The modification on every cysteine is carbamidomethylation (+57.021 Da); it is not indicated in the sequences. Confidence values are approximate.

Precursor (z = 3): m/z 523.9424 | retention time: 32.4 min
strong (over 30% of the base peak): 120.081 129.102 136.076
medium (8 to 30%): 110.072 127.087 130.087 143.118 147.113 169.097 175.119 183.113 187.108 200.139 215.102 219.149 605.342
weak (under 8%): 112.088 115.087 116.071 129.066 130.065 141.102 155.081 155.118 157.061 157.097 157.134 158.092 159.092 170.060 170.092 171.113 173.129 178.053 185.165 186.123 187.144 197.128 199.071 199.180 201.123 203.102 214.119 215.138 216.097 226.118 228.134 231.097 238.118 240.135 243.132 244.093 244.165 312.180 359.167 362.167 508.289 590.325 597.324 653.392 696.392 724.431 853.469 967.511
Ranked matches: no reliable match
Precursor neutral mass: 1568.805 Da

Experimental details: Peptides were generated by digestion with trypsin. Precursor fragmentation: HCD.